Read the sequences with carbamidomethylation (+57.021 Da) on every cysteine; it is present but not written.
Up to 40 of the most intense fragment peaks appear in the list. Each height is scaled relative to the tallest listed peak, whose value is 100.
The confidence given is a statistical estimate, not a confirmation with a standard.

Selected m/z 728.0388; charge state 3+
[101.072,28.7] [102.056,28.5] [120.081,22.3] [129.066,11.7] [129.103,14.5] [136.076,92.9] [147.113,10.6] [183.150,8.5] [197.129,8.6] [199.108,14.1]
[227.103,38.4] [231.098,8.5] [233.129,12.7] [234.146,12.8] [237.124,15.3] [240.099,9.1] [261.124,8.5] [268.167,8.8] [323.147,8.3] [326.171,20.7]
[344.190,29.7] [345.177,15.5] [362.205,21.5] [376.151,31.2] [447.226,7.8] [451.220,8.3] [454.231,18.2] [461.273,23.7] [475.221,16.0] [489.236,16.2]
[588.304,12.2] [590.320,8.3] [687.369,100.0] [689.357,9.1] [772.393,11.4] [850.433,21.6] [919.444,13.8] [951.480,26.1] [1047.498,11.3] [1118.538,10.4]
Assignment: LPYDVTTEQALTYPEVQSK
Confidence in the match: very strong
Also possible: -
Modifications: none; Share of listed intensity explained: 87%; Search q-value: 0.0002; Species: Equus caballus
Peaks accounted for: 687.369: y6; 136.076: imm(Y); 227.103: internal PE; 376.151: internal PYD; 344.190: y6²⁺; 101.072: imm(Q); 102.056: imm(E); 951.480: y8; 461.273: y4; 850.433: y7; 362.205: y3; 326.171: internal PEV; 454.231: internal PEVQ; 489.236: b4; 475.221: internal PYDV; 345.177: y3-NH3; 129.103: y1-H2O; 199.108: internal PE-CO; 919.444: b8; 234.146: y2; 233.129: internal PY-CO; 588.304: b5; 772.393: b7-H2O; 1047.498: b9; 147.113: y1; 1118.538: b10; 689.357: b6; 231.098: internal TE; 183.150: a2; 261.124: internal PY; 590.320: y5

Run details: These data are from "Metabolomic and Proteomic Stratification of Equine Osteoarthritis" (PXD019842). Biological source: Equus caballus. Conditions of this sample: material: synovial fluid; extract: ProteoMiner depleted. Digestion: trypsin. Mass spectrometer used: Q Exactive.